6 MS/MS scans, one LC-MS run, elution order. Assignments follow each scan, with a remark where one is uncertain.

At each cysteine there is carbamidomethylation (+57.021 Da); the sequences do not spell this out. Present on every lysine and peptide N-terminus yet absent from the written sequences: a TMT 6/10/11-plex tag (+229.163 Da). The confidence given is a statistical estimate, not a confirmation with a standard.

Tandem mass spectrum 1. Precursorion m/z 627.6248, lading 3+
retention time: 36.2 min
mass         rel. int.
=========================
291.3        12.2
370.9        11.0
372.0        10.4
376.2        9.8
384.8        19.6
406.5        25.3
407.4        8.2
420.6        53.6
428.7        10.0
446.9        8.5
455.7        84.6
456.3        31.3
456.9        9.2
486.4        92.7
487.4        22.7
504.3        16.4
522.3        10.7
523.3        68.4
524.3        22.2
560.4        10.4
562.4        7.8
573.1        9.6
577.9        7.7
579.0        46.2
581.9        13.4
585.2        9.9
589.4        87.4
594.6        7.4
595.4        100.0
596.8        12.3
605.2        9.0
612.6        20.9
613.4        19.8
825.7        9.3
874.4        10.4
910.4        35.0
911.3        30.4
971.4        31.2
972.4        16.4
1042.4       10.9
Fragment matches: {"y5": 523.3, "y8 +PSS[+79.9663]": 874.4, "y9 +P": 971.4, "y9++": 486.4, "y10 +A": 1042.4, "b5++": 384.8, "b6++ +A": 420.6, "b7 +A": 910.4, "b8++ +P": 504.3, "b10++ +PS": 596.8, "b14++": 825.7, "y8-H2O++": 428.7, "b7++ or b8-H3PO4++": 455.7, "precursor-H3PO4+++": 595.4, "y5 isotope": 524.3, "y9 isotope": 972.4}
First choice: RGSS[+79.9663]AAAPPSS[+79.9663]PPPGR - 0.45 or RGS[+79.9663]SAAAPPSS[+79.9663]PPPGR - 0.40 or other - 0.15
Same sequence; the site is what is uncertain.

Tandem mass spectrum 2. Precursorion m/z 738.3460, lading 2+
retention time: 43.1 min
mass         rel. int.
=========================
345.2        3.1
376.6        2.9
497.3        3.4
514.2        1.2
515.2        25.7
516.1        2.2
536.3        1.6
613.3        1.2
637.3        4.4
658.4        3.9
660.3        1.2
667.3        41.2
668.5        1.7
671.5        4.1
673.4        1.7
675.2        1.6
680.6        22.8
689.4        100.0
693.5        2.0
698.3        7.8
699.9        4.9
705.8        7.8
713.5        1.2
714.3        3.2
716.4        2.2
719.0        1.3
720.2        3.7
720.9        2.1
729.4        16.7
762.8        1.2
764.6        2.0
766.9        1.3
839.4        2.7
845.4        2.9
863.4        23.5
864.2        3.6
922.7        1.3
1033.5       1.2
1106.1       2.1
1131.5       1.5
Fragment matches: {"y3 +TCK": 637.3, "y5 +PE": 863.4, "b1 +D": 345.2, "b3 +TS[+79.9663]": 613.3, "b5 +PE": 839.4, "y5-H2O": 845.4, "y7-H3PO4": 1033.5, "b3-H3PO4": 515.2, "precursor-H3PO4++": 689.4, "precursor-H2O++": 729.4, "b3-H3PO4 isotope": 516.1}
First choice: DTS[+79.9663]PETCK - 0.95 or DT[+79.9663]SPETCK - 0.05
Same sequence; the site is what is uncertain.

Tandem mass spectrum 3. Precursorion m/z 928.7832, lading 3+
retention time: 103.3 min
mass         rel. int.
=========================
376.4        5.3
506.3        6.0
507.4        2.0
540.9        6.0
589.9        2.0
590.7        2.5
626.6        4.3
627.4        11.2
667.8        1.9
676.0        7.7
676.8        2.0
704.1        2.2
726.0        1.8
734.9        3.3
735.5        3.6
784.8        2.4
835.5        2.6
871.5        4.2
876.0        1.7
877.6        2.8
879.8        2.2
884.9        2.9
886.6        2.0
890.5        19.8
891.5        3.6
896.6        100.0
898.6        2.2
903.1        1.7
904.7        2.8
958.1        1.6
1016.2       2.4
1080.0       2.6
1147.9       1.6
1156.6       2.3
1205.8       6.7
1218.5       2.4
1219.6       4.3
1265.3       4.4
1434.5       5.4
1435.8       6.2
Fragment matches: {"y1 +K": 376.4, "y4++ +YKD": 506.3, "y5++ +S[+79.9663]": 589.9, "y7++ +GD": 676.0, "b10": 1218.5, "b12 +TD": 1434.5, "y5-H3PO4++": 540.9, "y9-H3PO4++": 734.9, "y12-H3PO4++": 884.9, "a7": 890.5, "precursor-H3PO4+++": 896.6}
First choice: GLGQMTTNADTDGDS[+79.9663]YKDK - 0.90

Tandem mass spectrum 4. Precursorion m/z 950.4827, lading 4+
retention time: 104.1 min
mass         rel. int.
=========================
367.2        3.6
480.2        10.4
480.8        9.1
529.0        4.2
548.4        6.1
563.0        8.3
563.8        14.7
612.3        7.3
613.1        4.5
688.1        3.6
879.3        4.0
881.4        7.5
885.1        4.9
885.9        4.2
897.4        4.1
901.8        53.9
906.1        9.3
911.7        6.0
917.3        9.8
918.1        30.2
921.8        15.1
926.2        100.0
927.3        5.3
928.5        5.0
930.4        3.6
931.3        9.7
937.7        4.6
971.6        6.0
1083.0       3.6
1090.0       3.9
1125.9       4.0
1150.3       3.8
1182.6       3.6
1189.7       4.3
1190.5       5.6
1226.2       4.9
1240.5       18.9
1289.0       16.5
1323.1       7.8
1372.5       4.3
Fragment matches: {"y6++": 612.3, "b1 +H": 367.2, "b2 +I": 480.2, "b5++ +KEE": 548.4, "b18++": 1289.0, "b8-H3PO4++": 688.1, "b11-H3PO4++": 881.4, "b17-H3PO4++": 1190.5, "y5++ or y6-H3PO4++": 563.8, "y12++ or y13-H3PO4++": 921.8, "precursor-H3PO4++++": 926.2}
First choice: HIKEEPLS[+79.9663]EEEPCTSTAVPS[+79.9663]PEKK - 0.80 or other - 0.20

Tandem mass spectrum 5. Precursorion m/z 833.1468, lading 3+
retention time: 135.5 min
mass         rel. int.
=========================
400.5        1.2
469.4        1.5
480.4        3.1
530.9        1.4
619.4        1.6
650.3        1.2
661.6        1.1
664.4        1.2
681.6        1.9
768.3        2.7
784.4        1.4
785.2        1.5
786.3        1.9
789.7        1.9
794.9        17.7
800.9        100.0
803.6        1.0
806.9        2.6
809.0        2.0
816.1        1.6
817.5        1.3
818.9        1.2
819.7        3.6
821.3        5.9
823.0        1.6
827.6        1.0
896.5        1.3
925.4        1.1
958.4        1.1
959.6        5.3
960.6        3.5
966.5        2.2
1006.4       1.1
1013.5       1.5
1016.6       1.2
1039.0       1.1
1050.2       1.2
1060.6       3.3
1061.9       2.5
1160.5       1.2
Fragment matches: {"y4": 959.6, "y4++": 480.4, "y5 +T": 1060.6, "y10++": 794.9, "y13++ +QTN": 966.5, "b15++": 1061.9, "a5": 768.3, "precursor-H3PO4+++": 800.9, "y4 isotope": 960.6}
First choice: GIS[+79.9663]QTNLITTVTPEKK - 0.85 or GISQT[+79.9663]NLITTVTPEKK - 0.15
Same sequence; the site is what is uncertain.

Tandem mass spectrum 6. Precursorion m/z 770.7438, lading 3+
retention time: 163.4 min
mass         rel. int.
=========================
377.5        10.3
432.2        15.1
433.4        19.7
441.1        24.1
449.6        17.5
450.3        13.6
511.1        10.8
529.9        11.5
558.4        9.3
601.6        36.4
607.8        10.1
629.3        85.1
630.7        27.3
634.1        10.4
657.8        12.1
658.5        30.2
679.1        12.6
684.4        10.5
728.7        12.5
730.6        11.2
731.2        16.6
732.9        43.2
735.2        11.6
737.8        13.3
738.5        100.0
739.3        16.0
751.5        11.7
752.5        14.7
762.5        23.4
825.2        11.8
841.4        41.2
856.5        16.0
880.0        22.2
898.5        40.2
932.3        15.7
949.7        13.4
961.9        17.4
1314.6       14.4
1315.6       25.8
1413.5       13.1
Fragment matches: {"y2 +GK": 433.4, "y4 +PV": 629.3, "y5 +T": 730.6, "y7 +PA": 898.5, "b4": 634.1, "b7 +VQA": 932.3, "b14++": 841.4, "b10-H3PO4++": 601.6, "b11-H3PO4": 1314.6, "b11-H3PO4++": 657.8, "precursor-H3PO4+++": 738.5}
First choice: MDSAVQAS[+79.9663]LSLPATPVGK - 0.50 or MDSAVQASLS[+79.9663]LPATPVGK - 0.40
Same sequence; the site is what is uncertain.

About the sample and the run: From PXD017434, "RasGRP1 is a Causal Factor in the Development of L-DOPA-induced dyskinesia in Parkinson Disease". Organism: Mus musculus. Sample details: material: striatum; treatment: L-DOPA; extract: phosphopeptide enrichment (Fe-NTA). Proteins were cut into peptides with trypsin. Acquisition: CID on Orbitrap Fusion. MS2 resolution: low (0.5 m/z tolerance).